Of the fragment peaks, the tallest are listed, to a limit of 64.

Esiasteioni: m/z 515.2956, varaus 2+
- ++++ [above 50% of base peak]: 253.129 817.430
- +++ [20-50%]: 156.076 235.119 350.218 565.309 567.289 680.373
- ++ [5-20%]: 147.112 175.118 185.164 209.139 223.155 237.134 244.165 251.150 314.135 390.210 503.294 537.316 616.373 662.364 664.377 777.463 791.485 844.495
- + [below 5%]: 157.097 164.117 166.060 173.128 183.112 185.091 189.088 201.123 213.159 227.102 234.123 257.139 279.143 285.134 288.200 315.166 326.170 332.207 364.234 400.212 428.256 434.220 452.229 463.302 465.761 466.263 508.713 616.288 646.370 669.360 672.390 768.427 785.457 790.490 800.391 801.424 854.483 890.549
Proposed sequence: VIHLSNLPH
Probability correct: 99%
Elemental formula: C47H76N14O12 | Monoisotopic mass: 1028.5767 Da | Precursor error: -0.1 ppm | Intensity explained: 68% | Bond coverage: 7 of 8 | Protein: Matrin-3 (MATR3, P43243) | Location: 497-505 | Species: Homo sapiens | Observed mass: 1028.577 Da | Specificity: one end was not made by the enzyme | Order taken from the database: S5-N6
Identified fragments:
y(1): 156.076
y(2): 253.129
y(5): 567.289
y(6): 680.373
y(7): 817.430
y(8)^2+: 465.761
b(2): 213.159
b(3): 350.218
b(4): 463.302
b(6): 664.377
b(7): 777.463
y(2)-H2O: 235.119
y(6)-H2O: 662.364
y(7)-H2O^2+: 400.212
b(3)-H2O: 332.207
b(6)-H2O: 646.370
a(2): 185.164
internal-LS-CO: 173.128
internal-LS-H2O: 183.112
internal-LS: 201.123
internal-IH-CO: 223.155
internal-IH: 251.150
internal-LSN: 315.166
internal-IHL: 364.234

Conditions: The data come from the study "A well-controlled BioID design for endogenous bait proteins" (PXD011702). The sample under study is from Homo sapiens. Experimental condition: strain: HCT116; material: cells; treatment: doxorubicin and biotin; dose: doxorubicin 1 µM; biotin 50 µM; time: 24 h; medium: McCoy's 5A with dialyzed FBS; extract: streptavidin enrichment of biotinylated proteins. The protein sample was treated with trypsin for digestion. MS used: Q Exactive. Fragment peaks have been charge-reduced to 1+ wherever their charge could be determined.